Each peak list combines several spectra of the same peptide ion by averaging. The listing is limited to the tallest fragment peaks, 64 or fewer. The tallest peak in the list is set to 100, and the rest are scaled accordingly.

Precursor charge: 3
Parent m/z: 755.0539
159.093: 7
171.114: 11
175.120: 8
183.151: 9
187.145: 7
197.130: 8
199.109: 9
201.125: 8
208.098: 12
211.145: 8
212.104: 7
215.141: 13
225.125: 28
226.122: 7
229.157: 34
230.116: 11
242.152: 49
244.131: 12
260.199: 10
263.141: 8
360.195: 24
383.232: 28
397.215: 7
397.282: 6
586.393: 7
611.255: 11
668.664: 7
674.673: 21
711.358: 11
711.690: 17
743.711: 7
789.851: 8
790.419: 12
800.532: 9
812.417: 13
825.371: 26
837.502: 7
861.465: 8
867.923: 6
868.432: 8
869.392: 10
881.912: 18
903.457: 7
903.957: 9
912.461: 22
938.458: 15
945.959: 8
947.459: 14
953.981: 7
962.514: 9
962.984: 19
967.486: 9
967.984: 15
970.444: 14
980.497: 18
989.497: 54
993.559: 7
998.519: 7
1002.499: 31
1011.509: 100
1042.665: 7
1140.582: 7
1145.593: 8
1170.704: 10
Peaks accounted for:
* 1011.509 = y19++
* 242.152 = b2
* 1002.499 = y19-H2O++
* 225.125 = b2-NH3
* 912.461 = y17++
* 674.673 = y19+++
* 962.984 = y18++
* 812.417 = y15++
* 260.199 = y2
* 903.957 = y17-NH3++
* 800.532 = y8
* 868.432 = y16-NH3++
* 953.981 = y18-H2O++
* 903.457 = y17-H2O++
* 586.393 = y6
* 187.145 = y3++
* 1042.665 = y10
* 867.923 = y16-H2O++
Leading candidate: IQPTAEGEELDLETLAAALLK + a potassium ion in place of a proton (+37.956 Da) (site open)
Est. probability: 90%
From protein: ATP-dependent RNA helicase DeaD (deaD, P0A9P6) | Protein positions: 410-430

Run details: Sample species: Escherichia coli. Frag. method: HCD.